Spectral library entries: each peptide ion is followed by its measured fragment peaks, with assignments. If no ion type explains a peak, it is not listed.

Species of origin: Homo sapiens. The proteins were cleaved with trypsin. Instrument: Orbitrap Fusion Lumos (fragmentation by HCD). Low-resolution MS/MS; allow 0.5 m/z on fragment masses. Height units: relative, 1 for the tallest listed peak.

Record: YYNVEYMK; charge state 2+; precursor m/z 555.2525
299.21	1.000 "a(2)+"
783.44	0.621 "y(6)+"
441.21	0.286 "b(3)+ or y(3)+"
946.53	0.260 "y(7)+"
278.18	0.233 "y(2)+"
570.28	0.196 "y(4)+"
669.42	0.157 "y(5)+"
327.17	0.154 "b(2)+"
147.18	0.151 "y(1)+"
129.18	0.121 "y(1)-H2O+"
766.38	0.092 "y(6)-NH3+"
670.35	0.089 "y(5)+ isotope"
571.32	0.075 "y(4)+ isotope"
552.33	0.066 "y(4)-H2O+"
767.42	0.059 "y(6)-NH3+ isotope"
392.25	0.050 "y(6)++"
Est. probability: 99%